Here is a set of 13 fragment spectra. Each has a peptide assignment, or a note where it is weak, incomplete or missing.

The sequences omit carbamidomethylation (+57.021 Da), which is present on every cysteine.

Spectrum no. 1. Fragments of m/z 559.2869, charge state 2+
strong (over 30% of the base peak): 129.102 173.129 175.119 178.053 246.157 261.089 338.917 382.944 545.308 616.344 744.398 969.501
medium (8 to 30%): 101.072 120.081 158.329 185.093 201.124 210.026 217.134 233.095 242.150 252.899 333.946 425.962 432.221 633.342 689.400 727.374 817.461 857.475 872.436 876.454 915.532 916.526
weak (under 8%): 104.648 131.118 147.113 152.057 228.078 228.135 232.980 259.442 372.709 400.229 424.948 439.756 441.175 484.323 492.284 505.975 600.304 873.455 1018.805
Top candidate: EMIQALADAR
Match confidence: 99%
Mods: none
Protein match: 1,4-dihydroxy-2-naphthoyl-CoA synthase (menB, P0ABU0)
Identified fragments:
| m/z | ion |
|---|---|
| 616.344 | y6 |
| 744.398 | y7 |
| 261.089 | b2 |
| 246.157 | y2 |
| 545.308 | y5 |
| 175.119 | y1 |
| 233.095 | a2 |
| 432.221 | y4 |
| 727.374 | y7-NH3 |
| 857.475 | y8 |
| 101.072 | immonium Q |
| 372.709 | y7(2+) |

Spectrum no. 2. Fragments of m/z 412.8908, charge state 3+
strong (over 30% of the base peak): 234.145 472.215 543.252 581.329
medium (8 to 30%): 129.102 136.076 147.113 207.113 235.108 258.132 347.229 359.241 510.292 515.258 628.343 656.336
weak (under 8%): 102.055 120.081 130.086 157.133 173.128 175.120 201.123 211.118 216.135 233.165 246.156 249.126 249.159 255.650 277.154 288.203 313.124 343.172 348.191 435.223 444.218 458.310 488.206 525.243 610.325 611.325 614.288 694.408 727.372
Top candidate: ARDEAIAYLSK
Match confidence: 99%
Mods: none
Protein match: Protein translocase subunit SecD (secD, P0AG91)
Identified fragments:
| m/z | ion |
|---|---|
| 543.252 | b5 |
| 581.329 | y5 |
| 472.215 | b4 |
| 234.145 | y2 |
| 510.292 | y4 |
| 347.229 | y3 |
| 656.336 | b6 |
| 136.076 | immonium Y |
| 129.102 | y1-H2O |
| 628.343 | a6 |
| 147.113 | y1 |
| 207.113 | internal-AY-CO |
| 235.108 | internal-AY |
| 515.258 | a5 |
| 727.372 | b7 |
| 216.135 | y2-H2O |
| 444.218 | a4 |
| 249.159 | internal-YL-CO |
| 201.123 | internal-LS |
| 694.408 | y6 |
| 343.172 | b3 |
| 348.191 | internal-IAY |
| 130.086 | y1-NH3 |
| 102.055 | immonium E |
| 277.154 | internal-YL |
| 173.128 | internal-LS-CO |
| 255.650 | y4(2+) |
| 211.118 | b2-NH3 |
| 435.223 | internal-AYLS |
| 525.243 | b5-H2O |

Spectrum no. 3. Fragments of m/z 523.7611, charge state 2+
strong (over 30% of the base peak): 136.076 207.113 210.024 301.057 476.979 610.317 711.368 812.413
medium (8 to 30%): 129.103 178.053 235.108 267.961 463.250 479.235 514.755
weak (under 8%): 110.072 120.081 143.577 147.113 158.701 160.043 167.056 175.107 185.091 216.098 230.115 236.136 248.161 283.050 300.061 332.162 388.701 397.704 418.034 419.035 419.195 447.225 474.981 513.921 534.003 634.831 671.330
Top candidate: AYTTFSQTK
Match confidence: 99%
Mods: none
Protein match: Ribonucleoside-diphosphate reductase 1 subunit beta (nrdB, P69925)
Identified fragments:
| m/z | ion |
|---|---|
| 207.113 | a2 |
| 812.413 | y7 |
| 136.076 | immonium Y |
| 610.317 | y5 |
| 711.368 | y6 |
| 479.235 | y8-H2O(2+) |
| 235.108 | b2 |
| 463.250 | y4 |
| 514.755 | precursor-H2O(2+) |
| 129.103 | y1-H2O |
| 216.098 | internal-SQ |
| 147.113 | y1 |
| 419.195 | b4-H2O |
| 397.704 | y7-H2O(2+) |
| 248.161 | y2 |
| 230.115 | internal-QT |
| 120.081 | immonium F |

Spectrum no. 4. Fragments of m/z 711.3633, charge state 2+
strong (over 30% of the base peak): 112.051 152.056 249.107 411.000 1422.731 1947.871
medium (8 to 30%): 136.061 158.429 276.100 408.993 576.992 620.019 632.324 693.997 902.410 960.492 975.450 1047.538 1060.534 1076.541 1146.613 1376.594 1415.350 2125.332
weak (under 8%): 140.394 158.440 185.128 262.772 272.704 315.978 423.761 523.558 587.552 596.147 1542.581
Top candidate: VVM[+15.9949]GEKEGTLITE
Match confidence: 90%
Mods: oxidation on M3
Protein match: Uridylate kinase (pyrH, P0A7F1)
Identified fragments:
| m/z | ion |
|---|---|
| 249.107 | y2 |
| 1060.534 | b10 |
| 1076.541 | y10 |

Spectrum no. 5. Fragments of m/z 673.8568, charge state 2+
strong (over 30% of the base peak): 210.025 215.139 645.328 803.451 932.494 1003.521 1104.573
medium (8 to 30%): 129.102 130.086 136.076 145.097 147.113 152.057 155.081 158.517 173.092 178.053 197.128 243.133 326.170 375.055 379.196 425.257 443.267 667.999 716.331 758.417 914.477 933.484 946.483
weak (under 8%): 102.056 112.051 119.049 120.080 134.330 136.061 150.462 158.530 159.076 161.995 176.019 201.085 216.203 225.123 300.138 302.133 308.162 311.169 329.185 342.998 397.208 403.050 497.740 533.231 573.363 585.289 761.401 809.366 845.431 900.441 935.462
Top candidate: EITAEETAELLK
Match confidence: 99%
Mods: none
Protein match: NAD(P) transhydrogenase subunit beta (pntB, P0AB69)
Identified fragments:
| m/z | ion |
|---|---|
| 1104.573 | y10 |
| 215.139 | a2 |
| 932.494 | y8 |
| 803.451 | y7 |
| 1003.521 | y9 |
| 243.133 | b2 |
| 129.102 | y1-H2O |
| 326.170 | b3-H2O |
| 145.097 | internal-TA-CO |
| 173.092 | internal-TA |
| 147.113 | y1 |
| 130.086 | y1-NH3 |
| 155.081 | internal-TA-H2O |
| 914.477 | y8-H2O |
| 397.208 | b4-H2O |
| 302.133 | internal-TAE |
| 225.123 | b2-H2O |
| 573.363 | y5 |
| 201.085 | internal-AE |
| 102.056 | a1 |

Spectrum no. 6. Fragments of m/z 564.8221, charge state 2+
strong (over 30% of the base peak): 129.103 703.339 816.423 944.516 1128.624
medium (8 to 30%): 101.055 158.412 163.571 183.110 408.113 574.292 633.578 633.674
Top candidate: IAKLEAEQAR
Match confidence: 90%
Mods: none
Protein match: Recombination-associated protein RdgC (rdgC, Q8XEA1)
Identified fragments:
| m/z | ion |
|---|---|
| 944.516 | y8 |
| 703.339 | y6 |
| 816.423 | y7 |
| 574.292 | y5 |

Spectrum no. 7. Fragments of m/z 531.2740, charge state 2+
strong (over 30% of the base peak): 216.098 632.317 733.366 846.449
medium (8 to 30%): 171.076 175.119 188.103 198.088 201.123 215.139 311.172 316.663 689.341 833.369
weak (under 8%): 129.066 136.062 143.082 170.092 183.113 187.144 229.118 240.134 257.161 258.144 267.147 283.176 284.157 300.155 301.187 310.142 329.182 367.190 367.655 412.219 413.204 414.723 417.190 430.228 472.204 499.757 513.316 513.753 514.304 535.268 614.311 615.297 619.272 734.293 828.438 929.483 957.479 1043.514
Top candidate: NTLTPTQMR
Match confidence: 99%
Mods: none
Protein match: GTPase Der (der, P0A6P6)
Identified fragments:
| m/z | ion |
|---|---|
| 632.317 | y5 |
| 733.366 | y6 |
| 846.449 | y7 |
| 216.098 | b2 |
| 188.103 | a2 |
| 175.119 | y1 |
| 316.663 | y5(2+) |
| 198.088 | b2-H2O |
| 311.172 | b3-H2O |
| 215.139 | internal-TL |
| 329.182 | b3 |
| 430.228 | b4 |
| 417.190 | y3-NH3 |
| 187.144 | internal-TL-CO |
| 412.219 | b4-H2O |
| 414.723 | y7-H2O(2+) |
| 413.204 | b4-NH3 |
| 929.483 | y8-H2O |
| 367.190 | y6(2+) |
| 828.438 | y7-H2O |
| 301.187 | a3 |
| 535.268 | y4 |
| 615.297 | y5-NH3 |
| 300.155 | internal-TPT |
| 614.311 | y5-H2O |

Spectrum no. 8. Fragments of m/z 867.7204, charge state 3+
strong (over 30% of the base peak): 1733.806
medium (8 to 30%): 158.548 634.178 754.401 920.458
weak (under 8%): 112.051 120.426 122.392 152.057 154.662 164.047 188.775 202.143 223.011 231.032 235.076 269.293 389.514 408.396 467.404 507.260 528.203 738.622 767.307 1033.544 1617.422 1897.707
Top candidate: M[+15.9949]STPDFSTAENNQELANEVSCLK
Match confidence: 60%
Identified fragments:
| m/z | ion |
|---|---|
| 920.458 | y8 |
| 507.260 | y4 |
| 1033.544 | y9 |
| 235.076 | b2 |

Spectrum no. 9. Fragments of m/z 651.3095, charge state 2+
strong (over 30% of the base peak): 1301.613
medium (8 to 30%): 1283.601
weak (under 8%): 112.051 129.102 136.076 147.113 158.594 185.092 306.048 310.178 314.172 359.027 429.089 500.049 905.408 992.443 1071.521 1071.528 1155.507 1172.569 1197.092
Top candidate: ETFANRGESYK
Match confidence: 90%
Mods: none
Protein match: Threonine--tRNA ligase (thrS, Q8XE27)
Identified fragments:
| m/z | ion |
|---|---|
| 1301.613 | precursor |
| 147.113 | y1 |
| 1172.569 | y10 |
| 136.076 | immonium Y |
| 129.102 | y1-H2O |
| 905.408 | b8 |
| 1155.507 | b10 |
| 310.178 | y2 |
| 1071.521 | y9 |
| 992.443 | b9 |

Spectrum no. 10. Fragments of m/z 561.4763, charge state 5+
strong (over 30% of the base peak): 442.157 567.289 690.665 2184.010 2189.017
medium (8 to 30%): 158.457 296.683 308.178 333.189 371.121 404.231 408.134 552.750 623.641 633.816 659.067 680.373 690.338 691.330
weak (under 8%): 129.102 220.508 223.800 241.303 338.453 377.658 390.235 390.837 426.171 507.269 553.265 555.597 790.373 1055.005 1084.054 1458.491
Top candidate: AVHQALDAEHRTWAREDDSPQGSVK
Match confidence: 90%
Mods: none
Protein match: Glucans biosynthesis glucosyltransferase H (mdoH, P62518)
Identified fragments:
| m/z | ion |
|---|---|
| 2184.010 | y19 |
| 2189.017 | b19 |
| 690.338 | y18(3+) |
| 623.641 | y16(3+) |
| 129.102 | y1-H2O |
| 507.269 | b5 |
| 390.235 | y4 |

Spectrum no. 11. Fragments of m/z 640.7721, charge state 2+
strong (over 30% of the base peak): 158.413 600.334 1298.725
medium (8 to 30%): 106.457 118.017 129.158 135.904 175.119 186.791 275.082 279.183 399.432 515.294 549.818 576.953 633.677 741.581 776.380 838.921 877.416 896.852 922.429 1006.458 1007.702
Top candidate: NCETTCPSGVR
Match confidence: 99%
Mods: only the fixed ones
Protein match: Glycolate oxidase iron-sulfur subunit (glcF, P52074)
Identified fragments:
| m/z | ion |
|---|---|
| 275.082 | b2 |
| 776.380 | y7 |
| 1006.458 | y9 |
| 175.119 | y1 |
| 877.416 | y8 |
| 515.294 | y5 |

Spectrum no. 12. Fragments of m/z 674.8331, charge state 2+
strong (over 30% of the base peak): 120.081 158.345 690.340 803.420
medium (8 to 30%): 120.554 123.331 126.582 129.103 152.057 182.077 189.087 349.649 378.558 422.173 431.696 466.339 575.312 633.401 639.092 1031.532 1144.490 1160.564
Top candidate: TSEDLLDLAESR
Match confidence: 90%
Mods: none
Protein match: Replicative DNA helicase DnaB (dnaB, Q8X5V3)
Identified fragments:
| m/z | ion |
|---|---|
| 690.340 | y6 |
| 803.420 | y7 |
| 1160.564 | y10 |
| 189.087 | b2 |
| 1031.532 | y9 |
| 575.312 | y5 |

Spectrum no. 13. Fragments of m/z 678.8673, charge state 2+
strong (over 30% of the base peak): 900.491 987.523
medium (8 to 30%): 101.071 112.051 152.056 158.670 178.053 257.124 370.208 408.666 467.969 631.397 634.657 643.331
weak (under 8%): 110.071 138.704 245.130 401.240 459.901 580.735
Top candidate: AGQLSPGDPVLFR
Match confidence: 90%
Mods: none
Protein match: Intermembrane transport protein PqiB (pqiB, P43671)
Identified fragments:
| m/z | ion |
|---|---|
| 900.491 | y8 |
| 987.523 | y9 |
| 257.124 | b3 |
| 101.071 | a2 |
| 631.397 | y5 |
| 370.208 | b4 |

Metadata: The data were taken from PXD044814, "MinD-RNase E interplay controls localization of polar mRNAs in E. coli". Sample source (organism): Escherichia coli. The study asks which proteins localize E. coli mRNAs to the cell poles. Polar transcripts tagged with MS2 binding sites, or an untagged binding-site control, were expressed in a minicell-producing strain. Proteins bound to MS2-GFP were pulled down from purified minicells with anti-GFP and identified by LC-MS/MS. The proteins underwent trypsin digestion. The instrument used was Q Exactive Plus. Note that fragments of known charge are reported as if singly charged.